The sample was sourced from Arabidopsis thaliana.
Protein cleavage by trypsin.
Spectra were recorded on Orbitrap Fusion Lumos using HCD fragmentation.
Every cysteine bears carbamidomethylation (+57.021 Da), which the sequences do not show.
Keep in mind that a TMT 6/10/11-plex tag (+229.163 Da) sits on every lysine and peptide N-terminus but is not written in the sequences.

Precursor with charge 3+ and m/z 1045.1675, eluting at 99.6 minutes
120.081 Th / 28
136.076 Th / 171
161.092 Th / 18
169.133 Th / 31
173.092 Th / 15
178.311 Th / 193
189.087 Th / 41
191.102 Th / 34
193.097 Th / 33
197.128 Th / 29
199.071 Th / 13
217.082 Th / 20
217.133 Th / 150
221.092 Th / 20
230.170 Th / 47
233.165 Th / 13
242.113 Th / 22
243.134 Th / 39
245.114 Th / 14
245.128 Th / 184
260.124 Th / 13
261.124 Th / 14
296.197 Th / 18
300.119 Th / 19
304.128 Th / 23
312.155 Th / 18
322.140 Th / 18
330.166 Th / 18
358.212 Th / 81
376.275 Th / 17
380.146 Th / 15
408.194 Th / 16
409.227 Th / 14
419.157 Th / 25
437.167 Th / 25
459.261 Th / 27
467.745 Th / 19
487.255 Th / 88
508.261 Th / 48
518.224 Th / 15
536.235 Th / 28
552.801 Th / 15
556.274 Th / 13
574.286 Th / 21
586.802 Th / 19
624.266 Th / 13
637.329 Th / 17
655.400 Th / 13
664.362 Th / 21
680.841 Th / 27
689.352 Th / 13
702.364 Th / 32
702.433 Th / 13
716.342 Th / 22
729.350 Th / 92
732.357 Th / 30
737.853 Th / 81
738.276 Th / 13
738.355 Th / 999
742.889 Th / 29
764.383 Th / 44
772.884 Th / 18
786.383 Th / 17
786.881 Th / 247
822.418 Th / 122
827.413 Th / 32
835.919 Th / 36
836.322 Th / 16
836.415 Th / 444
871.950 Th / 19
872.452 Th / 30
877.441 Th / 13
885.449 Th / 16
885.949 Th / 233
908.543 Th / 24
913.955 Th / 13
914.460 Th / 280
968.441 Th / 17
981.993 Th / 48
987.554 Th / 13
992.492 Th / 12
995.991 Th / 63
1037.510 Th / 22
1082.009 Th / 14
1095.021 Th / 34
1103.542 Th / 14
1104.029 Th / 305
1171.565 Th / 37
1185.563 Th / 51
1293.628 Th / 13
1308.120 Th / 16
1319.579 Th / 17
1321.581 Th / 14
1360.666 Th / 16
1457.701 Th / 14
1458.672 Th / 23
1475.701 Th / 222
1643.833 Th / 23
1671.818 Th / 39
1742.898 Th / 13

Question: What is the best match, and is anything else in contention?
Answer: YDRPTFYTSDPVVGYTDYPFLESTA
Estimated confidence: 99%

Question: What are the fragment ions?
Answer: b10 2+ 738.355; b12 2+ 836.415; b17 2+ 1104.029; b14 2+ 914.460; b11 2+ 786.881; b13 2+ 885.949; b10 1475.701; internal PF 245.128; Y immonium 136.076; internal PF-CO 217.133; b10-H2O 2+ 729.350; internal PFLE 487.255; internal PFL 358.212; b15 2+ 995.991; b18 2+ 1185.563; b2 508.261; cleaved tag 230.170; y7 764.383; internal TS 189.087; b12 1671.818; internal LE 243.134; b17-H2O 2+ 1095.021; y2 191.102; internal GY-CO 193.097; b12-H2O 2+ 827.413; internal PV-CO 169.133; internal PV 197.128; F immonium 120.081; b9 2+ 680.841; internal GYTD 437.167; internal GYT-H2O 304.128; b10-NH3 1458.672; a12 1643.833; b16-H2O 2+ 1037.510; b3 664.362; internal PFLES 574.286; internal GY 221.092; internal TD 217.082; b7 2+ 586.802; internal SDP 300.119; internal TS-CO 161.092; internal LES 330.166; internal GYT 322.140; internal PVV 296.197; internal DPV 312.155; b8 2+ 637.329; b9 1360.666; internal YPF 408.194; internal YTD 380.146; y2-H2O 173.092; b10-H2O 1457.701; internal YP 261.124; b13-NH3 2+ 877.441; y3-H2O 260.124; internal TD-H2O 199.071

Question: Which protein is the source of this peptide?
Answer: 12-oxophytodienoate reductase 1 (OPR1, Q8LAH7), residues 348 to 372.

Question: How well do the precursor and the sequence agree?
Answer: The m/z should be 1045.1675 in theory, so the error is 0.0 ppm.